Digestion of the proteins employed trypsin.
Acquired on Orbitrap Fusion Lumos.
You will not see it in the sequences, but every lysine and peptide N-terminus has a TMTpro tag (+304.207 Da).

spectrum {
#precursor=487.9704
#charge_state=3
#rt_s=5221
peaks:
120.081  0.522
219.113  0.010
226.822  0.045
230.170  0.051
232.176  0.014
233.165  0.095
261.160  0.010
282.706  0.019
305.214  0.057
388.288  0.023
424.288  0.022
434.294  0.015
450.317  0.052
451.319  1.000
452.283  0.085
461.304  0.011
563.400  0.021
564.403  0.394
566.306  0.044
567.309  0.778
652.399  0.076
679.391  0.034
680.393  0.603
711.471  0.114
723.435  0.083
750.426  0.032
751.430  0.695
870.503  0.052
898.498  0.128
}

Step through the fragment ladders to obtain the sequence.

In neutral form, the 3+ precursor at m/z 487.9704 has a mass of 1460.889 Da.

y series, C-terminal residue first, counted from water plus a proton (19.018):
y1 451.319: +432.301 = K(+304.21)
y2 564.403: +113.084 = L/I
y3 711.471: +147.068 = F
Final y -> MH+: 750.43 = an unresolved gap

b series from the N-terminal end, starting value H+ (1.007):
b1 452.283: +451.276 = F with the terminal +304.21
b2 567.309: +115.026 = D
b3 680.393: +113.084 = L/I
b4 751.430: +71.037 = A
b5 898.498: +147.068 = F
Final b -> MH+ less water: 545.39 = possibly K(+304.21) + L/I (order not shown)

The assignment is FDLAFIK, and calculation gives its mass as 1460.889 Da. Caveat: nothing in these steps tells L from I.

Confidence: confident
Marked peaks:
- imm(F), 120.081
- AF internal, 219.113
- FI-CO internal, 233.165
- FI internal, 261.160
- y(2)++, 282.706
- intact tag, 305.214
- a(1), 424.288
- y(1)-NH3, 434.294
- y(1), 451.319
- b(1), 452.283
- y(2), 564.403
- b(2), 567.309
- a(3), 652.399
- b(3), 680.393
- y(3), 711.471
- a(4), 723.435
- b(4), 751.430
- a(5), 870.503
- b(5), 898.498